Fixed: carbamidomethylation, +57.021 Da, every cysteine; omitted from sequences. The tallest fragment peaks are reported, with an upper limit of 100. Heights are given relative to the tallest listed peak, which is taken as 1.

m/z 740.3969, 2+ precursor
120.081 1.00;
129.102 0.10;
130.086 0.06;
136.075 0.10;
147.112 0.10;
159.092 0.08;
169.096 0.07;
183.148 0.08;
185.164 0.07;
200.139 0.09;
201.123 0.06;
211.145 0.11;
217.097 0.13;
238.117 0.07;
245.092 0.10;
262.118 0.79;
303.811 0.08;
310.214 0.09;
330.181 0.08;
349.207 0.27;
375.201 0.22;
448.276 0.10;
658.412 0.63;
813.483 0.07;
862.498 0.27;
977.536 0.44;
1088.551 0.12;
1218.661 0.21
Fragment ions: 147.112 y1, 349.207 y3, 448.276 y4, 658.412 y6, 862.498 y8, 977.536 y9, 1218.661 y11, 262.118 b2, 375.201 b3, 129.102 y1-H2O, 130.086 y1-NH3, 1088.551 y10-NH3, 245.092 b2-NH3, 183.148 internal PL-CO, 201.123 internal VT, 211.145 internal PL, 310.214 internal PLV, 120.081 immonium F
Putative IDs: {"FNLQDGFPLVTTK": "99%"}
Modified residues: none; Mass error: +1.6 ppm; Share of listed intensity explained: 85%; Bond coverage: 8 of 12; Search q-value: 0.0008; Protein's organism: Escherichia coli; Neutral mass: 1478.779 Da; Residues the ladder does not order: F1-N2, G6-F7, P8-L9

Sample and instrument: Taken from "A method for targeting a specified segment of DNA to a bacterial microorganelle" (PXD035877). Sample species: Escherichia coli. Strep-Tactin XT affinity-purified microcompartments separated by SDS-PAGE; ~5 mm gel bands reduced, alkylated, trypsin digested; nano C18 LC with NanoMate electrospray, Bruker solariX XR FT-ICR, HCD MS/MS, Sequest HT search. Experimental condition: strain: JW0336 (Keio collection, lacI deletion); material: affinity-purified Pdu microcompartments; treatment: L-arabinose induction; dose: 0.4% L-arabinose; time: 1 h induction; medium: M9 minimal medium with 0.2% glucose; extract: SDS-PAGE gel band tryptic digest; method: nanoLC C18, solariX XR FT-ICR, HCD MS/MS. The digesting enzyme was trypsin. Ion dissociation was performed by HCD.